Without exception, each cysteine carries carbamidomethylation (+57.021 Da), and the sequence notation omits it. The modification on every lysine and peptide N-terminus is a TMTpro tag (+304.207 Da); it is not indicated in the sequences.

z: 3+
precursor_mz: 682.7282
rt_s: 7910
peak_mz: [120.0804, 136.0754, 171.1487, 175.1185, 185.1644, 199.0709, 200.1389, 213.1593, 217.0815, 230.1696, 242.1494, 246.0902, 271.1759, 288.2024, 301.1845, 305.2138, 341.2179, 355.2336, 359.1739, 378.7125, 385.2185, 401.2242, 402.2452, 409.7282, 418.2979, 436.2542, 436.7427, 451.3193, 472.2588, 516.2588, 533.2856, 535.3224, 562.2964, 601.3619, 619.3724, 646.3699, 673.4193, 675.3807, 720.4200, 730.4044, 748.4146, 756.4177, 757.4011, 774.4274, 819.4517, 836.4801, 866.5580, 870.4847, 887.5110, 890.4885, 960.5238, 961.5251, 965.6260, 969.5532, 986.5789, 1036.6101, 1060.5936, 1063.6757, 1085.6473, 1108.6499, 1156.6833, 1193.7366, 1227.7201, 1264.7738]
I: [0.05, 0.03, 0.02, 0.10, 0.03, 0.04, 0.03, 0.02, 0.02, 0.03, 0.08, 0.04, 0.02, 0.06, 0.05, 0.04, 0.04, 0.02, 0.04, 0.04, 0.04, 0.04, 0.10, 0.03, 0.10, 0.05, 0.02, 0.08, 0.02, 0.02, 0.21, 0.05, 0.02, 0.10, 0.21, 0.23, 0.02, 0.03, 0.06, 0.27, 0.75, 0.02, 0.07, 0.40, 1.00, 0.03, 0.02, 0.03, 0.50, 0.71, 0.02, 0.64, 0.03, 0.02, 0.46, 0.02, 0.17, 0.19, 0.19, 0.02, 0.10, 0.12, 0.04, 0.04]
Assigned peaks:
175.1185,y1 +R
288.2024,y2 +I
402.2452,y3 +N
533.2856,y4 +M
646.3699,y5 +L
774.4274,y6 +Q
887.5110,y7 +L
986.5789,y8 +V
1085.6473,y9 +V
1156.6833,y10 +A
1227.7201,y11 +A
418.2979,b1 +L
619.3724,b3 +NS
748.4146,b4 +E
819.4517,b5 +A
890.4885,b6 +A
961.5251,b7 +A
1060.5936,b8 +V
271.1759,y2-NH3
385.2185,y3-NH3
516.2588,y4-NH3
757.4011,y6-NH3
870.4847,y7-NH3
969.5532,y8-NH3
601.3619,b3-H2O
730.4044,b4-H2O
720.4200,a4
185.1644,VL-CO internal
199.0709,SE-H2O internal
213.1593,VL internal
217.0815,SE internal
242.1494,LQ internal
246.0902,MN internal
341.2179,VLQ internal
355.2336,LQL internal
359.1739,LMN internal
472.2588,LMNI internal
305.2138,cleaved tag
Match: LNSEAAAVVLQLMNIR (99%)
Precursor error: -0.0 ppm
Bond coverage: 14 of 15
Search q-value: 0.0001
From protein: Insulin receptor substrate 1 (Irs1, P35569)
Protein's organism: Mus musculus
Residues whose order the peaks leave open: N2-S3

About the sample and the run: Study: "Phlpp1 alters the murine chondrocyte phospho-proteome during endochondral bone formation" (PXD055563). Taxonomy: Mus musculus. Conditions of this sample: material: chondrocytes; extract: total protein (unenriched); fraction: 12. The proteins had been digested by trypsin. Data were collected on Orbitrap Fusion Lumos.